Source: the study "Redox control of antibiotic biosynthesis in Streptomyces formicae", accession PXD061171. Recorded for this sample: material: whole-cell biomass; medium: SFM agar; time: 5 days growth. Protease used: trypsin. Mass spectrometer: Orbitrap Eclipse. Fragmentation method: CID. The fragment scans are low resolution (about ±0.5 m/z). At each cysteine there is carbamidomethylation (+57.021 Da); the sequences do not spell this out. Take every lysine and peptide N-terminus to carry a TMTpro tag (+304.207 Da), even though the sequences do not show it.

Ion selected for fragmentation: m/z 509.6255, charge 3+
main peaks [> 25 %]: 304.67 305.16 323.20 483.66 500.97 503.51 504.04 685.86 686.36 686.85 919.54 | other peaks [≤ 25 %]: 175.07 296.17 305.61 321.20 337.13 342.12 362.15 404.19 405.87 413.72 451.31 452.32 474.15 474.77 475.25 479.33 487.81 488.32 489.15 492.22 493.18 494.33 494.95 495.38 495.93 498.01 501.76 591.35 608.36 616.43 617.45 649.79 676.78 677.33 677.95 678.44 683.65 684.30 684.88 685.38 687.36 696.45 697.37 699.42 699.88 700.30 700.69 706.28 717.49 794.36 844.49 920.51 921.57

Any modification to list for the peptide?
No, there is none to report.

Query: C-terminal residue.
R, arginine.

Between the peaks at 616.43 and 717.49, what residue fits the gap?
Gap of 101.06 observed, consistent with residue mass 101.05 for threonine (T).

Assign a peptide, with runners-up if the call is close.
- VVITSDGGYRR (confidence 99%)

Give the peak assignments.
175.07 y1
305.16 y5 2+
362.15 y6 2+
404.19 b1
405.87 y7 2+
475.25 a2
489.15 b7 2+
494.33 y3
503.51 b2
608.36 y5
616.43 b3
617.45 b3 13C
677.33 b10 2+
717.49 b4
919.54 b6

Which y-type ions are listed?
y1, y3, y5, y6 and y7.

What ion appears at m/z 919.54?
The peak at m/z 919.54 is b6: the first 6 residues (VVITSD), charge 1+.

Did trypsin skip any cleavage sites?
Missed after R10; count 1.